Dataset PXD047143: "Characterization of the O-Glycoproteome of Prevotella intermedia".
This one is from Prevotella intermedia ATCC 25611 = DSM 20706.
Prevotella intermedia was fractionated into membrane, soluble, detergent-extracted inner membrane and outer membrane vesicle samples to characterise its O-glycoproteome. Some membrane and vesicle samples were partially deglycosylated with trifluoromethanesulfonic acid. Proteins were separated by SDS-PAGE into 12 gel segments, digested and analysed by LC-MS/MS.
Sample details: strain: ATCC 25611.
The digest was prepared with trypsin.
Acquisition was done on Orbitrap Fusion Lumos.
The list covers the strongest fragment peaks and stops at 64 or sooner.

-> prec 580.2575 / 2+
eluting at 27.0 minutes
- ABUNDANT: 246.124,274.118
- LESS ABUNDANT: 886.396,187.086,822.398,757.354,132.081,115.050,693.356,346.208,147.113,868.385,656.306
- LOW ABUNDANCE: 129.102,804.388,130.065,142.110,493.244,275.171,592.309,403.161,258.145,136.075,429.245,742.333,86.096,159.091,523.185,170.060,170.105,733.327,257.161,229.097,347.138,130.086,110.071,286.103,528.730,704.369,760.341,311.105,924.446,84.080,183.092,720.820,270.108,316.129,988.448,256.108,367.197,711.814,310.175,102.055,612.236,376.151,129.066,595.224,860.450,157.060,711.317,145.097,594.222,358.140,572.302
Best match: SWETYM[Oxidation]AQK [99%]
Modified residues: oxidation on M6; Formula: C51H74N12O17S; Precursor mass error: -1.0 ppm; Intensity explained: 67%; Bonds covered: 7 of 8; Precursor neutral mass: 1158.500 Da; Residues the ladder does not order: S1-W2
Assignments: 84.080 -> immonium K-NH3 | 102.055 -> immonium E | 129.102 -> y1-H2O | 130.086 -> y1-NH3 | 136.075 -> immonium Y | 147.113 -> y1 | 159.091 -> immonium W | 246.124 -> a2 | 256.108 -> b2-H2O | 257.161 -> y2-H2O | 258.145 -> y2-NH3 | 274.118 -> b2 | 275.171 -> y2 | 311.105 -> int(YM[Oxidation]) | 316.129 -> int(WE) | 346.208 -> y3 | 347.138 -> int(M[Oxidation]AQ) | 403.161 -> b3 | 429.245 -> y4-CH4SO | 493.244 -> y4 | 592.309 -> y5-CH4SO | 656.306 -> y5 | 693.356 -> y6-CH4SO | 757.354 -> y6 | 822.398 -> y7-CH4SO | 868.385 -> y7-H2O | 886.396 -> y7